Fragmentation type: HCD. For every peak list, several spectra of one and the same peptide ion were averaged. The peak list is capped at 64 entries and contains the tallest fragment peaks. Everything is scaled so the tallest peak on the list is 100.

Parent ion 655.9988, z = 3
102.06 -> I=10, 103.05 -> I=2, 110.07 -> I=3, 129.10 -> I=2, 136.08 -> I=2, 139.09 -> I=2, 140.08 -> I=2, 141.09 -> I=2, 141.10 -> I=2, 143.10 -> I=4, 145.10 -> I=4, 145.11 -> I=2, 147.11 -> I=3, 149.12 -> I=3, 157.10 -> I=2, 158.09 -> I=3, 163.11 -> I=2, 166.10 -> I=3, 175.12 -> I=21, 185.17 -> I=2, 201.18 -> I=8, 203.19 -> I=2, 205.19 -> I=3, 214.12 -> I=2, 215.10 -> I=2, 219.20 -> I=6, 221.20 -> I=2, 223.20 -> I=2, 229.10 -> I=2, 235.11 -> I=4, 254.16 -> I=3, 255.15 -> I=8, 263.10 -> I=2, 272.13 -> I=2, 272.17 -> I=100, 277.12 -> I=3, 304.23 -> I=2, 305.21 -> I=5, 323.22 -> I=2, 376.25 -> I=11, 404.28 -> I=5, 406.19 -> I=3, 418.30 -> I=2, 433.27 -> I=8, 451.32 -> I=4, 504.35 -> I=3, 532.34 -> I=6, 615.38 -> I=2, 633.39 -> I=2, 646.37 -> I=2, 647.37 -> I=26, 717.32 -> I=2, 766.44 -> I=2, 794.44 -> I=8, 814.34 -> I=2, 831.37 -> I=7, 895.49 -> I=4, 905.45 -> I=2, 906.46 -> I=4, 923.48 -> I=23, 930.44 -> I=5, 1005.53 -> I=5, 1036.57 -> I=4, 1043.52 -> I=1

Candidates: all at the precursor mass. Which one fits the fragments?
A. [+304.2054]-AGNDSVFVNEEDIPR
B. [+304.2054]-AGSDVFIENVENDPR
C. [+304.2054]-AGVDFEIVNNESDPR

Answer: C

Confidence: firm
Annotation: 102.06 -> imm. E, 129.10 -> internal GV-CO, 157.10 -> internal GV, 158.09 -> y1-NH3, 175.12 -> y1, 214.12 -> internal VN, 215.10 -> internal VD, 229.10 -> internal NN, 235.11 -> internal DF-CO, 254.16 -> y2-H2O, 255.15 -> y2-NH3, 263.10 -> internal DF, 272.13 -> internal GVD, 272.17 -> y2, 277.12 -> internal FE, 305.21 -> tag ion, 376.25 -> b1, 433.27 -> b2, 504.35 -> a3, 532.34 -> b3, 647.37 -> b4, 717.32 -> y6, 766.44 -> a5, 794.44 -> b5, 814.34 -> y7-NH3, 831.37 -> y7, 895.49 -> a6, 923.48 -> b6, 930.44 -> y8, 1036.57 -> b7, 1043.52 -> y9